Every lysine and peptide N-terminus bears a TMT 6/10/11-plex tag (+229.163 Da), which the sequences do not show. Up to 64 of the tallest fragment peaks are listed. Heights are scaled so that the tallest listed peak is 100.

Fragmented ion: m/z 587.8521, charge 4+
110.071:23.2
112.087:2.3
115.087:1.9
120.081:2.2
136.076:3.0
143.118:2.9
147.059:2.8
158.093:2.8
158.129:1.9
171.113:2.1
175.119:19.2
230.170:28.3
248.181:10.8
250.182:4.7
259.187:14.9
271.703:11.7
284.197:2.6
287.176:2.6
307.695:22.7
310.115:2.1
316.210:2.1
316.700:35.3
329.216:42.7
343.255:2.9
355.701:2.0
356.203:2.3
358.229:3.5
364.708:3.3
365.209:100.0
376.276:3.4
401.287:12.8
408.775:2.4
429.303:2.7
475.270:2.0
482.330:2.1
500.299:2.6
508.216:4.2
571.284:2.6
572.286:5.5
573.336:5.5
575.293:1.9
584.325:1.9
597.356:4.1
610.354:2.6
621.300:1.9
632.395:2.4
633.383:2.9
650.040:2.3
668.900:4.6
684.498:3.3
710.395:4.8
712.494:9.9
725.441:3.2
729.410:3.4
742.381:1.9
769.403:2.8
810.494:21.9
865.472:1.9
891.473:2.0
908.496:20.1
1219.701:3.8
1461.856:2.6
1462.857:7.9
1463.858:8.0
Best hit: LRDN(+0.98)GLLAKPTHGDIIR
Estimated confidence: 99%
Modifications: deamidation on N4 | Molecular formula: C98[13C]8H180N28[15N]2O29 | Theoretical neutral mass: 2347.3742 Da | Mass error: +2.2 ppm | Matched intensity: 61% | Bond coverage: 12 of 16 | Source protein: Ornithine aminotransferase, mitochondrial (OAT, P04181) | Protein positions: 397-413 | Measured neutral mass: 2347.379 Da | Residues whose order the peaks leave open: G5-L6, P10-T11, G13-D14
Peaks accounted for:
110.071:23.2 "immonium H"
112.087:2.3 "immonium R-17"
115.087:1.9 "?"
120.081:2.2 "?"
136.076:3.0 "?"
143.118:2.9 "int(GL-28)"
147.059:2.8 "?"
158.093:2.8 "y1-17"
158.129:1.9 "?"
171.113:2.1 "int(GL)"
175.119:19.2 "y1"
230.170:28.3 "intact tag"
248.181:10.8 "?"
250.182:4.7 "b2^2+"
259.187:14.9 "?"
271.703:11.7 "?"
284.197:2.6 "int(GLL)"
287.176:2.6 "?"
307.695:22.7 "b3^2+"
310.115:2.1 "int(HGD)"
316.210:2.1 "?"
316.700:35.3 "?"
329.216:42.7 "?"
343.255:2.9 "b1"
355.701:2.0 "y6^2+"
356.203:2.3 "b4-18^2+"
358.229:3.5 "?"
364.708:3.3 "?"
365.209:100.0 "b4^2+"
376.276:3.4 "?"
401.287:12.8 "y3"
408.775:2.4 "?"
429.303:2.7 "int(AK)"
475.270:2.0 "?"
482.330:2.1 "b2-17"
500.299:2.6 "?"
508.216:4.2 "int(PTHGD)"
571.284:2.6 "?"
572.286:5.5 "?"
573.336:5.5 "y5"
575.293:1.9 "?"
584.325:1.9 "?"
597.356:4.1 "b3-17"
610.354:2.6 "?"
621.300:1.9 "int(PTHGDI)"
632.395:2.4 "?"
633.383:2.9 "y9^2+"
650.040:2.3 "b14^3+"
668.900:4.6 "y10^2+"
684.498:3.3 "?"
710.395:4.8 "y6"
712.494:9.9 "?"
725.441:3.2 "y11^2+"
729.410:3.4 "b4"
742.381:1.9 "?"
769.403:2.8 "b5-17"
810.494:21.9 "y13^2+"
865.472:1.9 "?"
891.473:2.0 "y8-17"
908.496:20.1 "y8"
1219.701:3.8 "?"
1461.856:2.6 "?"
1462.857:7.9 "?"
1463.858:8.0 "?"

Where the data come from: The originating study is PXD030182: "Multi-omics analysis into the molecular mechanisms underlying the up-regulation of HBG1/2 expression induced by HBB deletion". The sample was prepared from Homo sapiens. Experimental condition: strain: HUDEP2; material: cells; mixed conditions: wild type and HBB knockout. Protein digestion was performed with trypsin. Fragmentation was carried out by HCD, with LTQ Orbitrap as the instrument.